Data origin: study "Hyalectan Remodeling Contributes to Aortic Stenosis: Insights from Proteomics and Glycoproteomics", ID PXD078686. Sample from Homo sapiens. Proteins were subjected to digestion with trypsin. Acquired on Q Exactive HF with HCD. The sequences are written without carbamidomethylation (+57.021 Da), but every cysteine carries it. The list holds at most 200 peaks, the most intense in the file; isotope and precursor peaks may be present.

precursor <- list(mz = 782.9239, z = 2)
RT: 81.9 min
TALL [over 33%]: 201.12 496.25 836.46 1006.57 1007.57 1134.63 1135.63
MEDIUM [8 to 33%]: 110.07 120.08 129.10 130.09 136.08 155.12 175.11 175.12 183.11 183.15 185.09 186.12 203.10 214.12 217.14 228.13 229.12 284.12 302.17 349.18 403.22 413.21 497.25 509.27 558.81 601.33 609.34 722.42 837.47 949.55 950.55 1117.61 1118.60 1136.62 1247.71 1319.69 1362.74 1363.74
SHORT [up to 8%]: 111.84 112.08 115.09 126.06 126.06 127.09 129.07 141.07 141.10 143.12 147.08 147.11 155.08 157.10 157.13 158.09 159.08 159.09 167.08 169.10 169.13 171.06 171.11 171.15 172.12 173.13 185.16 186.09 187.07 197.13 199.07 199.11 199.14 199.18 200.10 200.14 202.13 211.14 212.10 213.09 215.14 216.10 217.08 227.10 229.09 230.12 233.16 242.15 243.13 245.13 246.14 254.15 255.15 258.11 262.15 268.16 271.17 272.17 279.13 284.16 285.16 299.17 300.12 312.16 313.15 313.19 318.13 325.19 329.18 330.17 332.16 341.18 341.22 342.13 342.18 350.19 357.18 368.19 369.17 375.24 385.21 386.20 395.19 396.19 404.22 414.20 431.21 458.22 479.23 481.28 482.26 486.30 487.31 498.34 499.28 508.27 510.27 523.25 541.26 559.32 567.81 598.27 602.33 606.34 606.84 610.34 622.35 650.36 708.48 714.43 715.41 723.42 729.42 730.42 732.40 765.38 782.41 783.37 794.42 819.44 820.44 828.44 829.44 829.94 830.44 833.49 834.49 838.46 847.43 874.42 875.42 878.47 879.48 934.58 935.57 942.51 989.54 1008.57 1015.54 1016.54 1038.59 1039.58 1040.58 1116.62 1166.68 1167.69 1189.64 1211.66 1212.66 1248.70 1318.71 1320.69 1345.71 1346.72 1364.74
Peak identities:
* 1134.63 = y10
* 1006.57 = y9
* 201.12 = internal N(deam)I-CO
* 836.46 = y7
* 1135.63 = y10 13C
* 1007.57 = y9 13C
* 496.25 = y4
* 609.34 = y5
* 837.47 = y7 13C
* 1117.61 = y10-NH3
* 1362.74 = y12
* 349.18 = y3
* 120.08 = imm F
* 949.55 = y8
* 722.42 = y6
* 1363.74 = y12 13C
* 175.11 = a2
* 203.10 = b2
* 558.81 = y10-H2O^2+
* 403.22 = a4
* 175.12 = y1
* 1118.60 = y10-NH3 13C
* 185.09 = b2-H2O
* 1136.62 = y10 13C2
* 229.12 = internal N(deam)I
* 228.13 = internal IN
* 413.21 = b4-H2O
* 1247.71 = y11
* 950.55 = y8 13C
* 610.34 = y5 13C
* 1116.62 = y10-H2O
* 300.12 = b3-H2O
* 357.18 = internal N(deam)IQ
* 1008.57 = y9 13C2
* 299.17 = internal IQG
* 414.20 = internal N(deam)IQG
* 202.13 = internal N(deam)I-CO 13C
* 262.15 = y2
* 318.13 = b3
* 330.17 = internal TN(deam)I
* 723.42 = y6 13C
* 242.15 = internal IQ
* 312.16 = internal TN(deam)I-H2O
* 431.21 = b4
* 217.08 = internal TN(deam)
* 143.12 = internal GI-CO
* 819.44 = y7-NH3
* 171.11 = internal GI
* 158.09 = y1-NH3
* 404.22 = a4 13C
* 186.09 = internal QG
* 541.26 = b5-H2O
* 1345.71 = y12-NH3
* 1364.74 = y12 13C2
* 199.07 = internal TN(deam)-H2O
* 200.14 = internal IN-CO
* 838.46 = y7 13C2
* 458.22 = internal TN(deam)IQ
* 732.40 = y13^2+
* 989.54 = y9-NH3
* 479.23 = y4-NH3
* 285.16 = internal GIN
* 341.22 = internal INL
* 350.19 = y3 13C
* 332.16 = y3-NH3
* 567.81 = y10^2+
* 820.44 = y7-NH3 13C
* 1346.72 = y12-NH3 13C
Top hit: TTN(deam)IQGINLLFSSR
Posterior probability: 99%
Modifications: deamidation on N3
Formula: C68H113N19O23
Mass error: +4.8 ppm
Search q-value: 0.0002
Measured neutral mass: 1563.833 Da
Order not fixed by the main ion series: none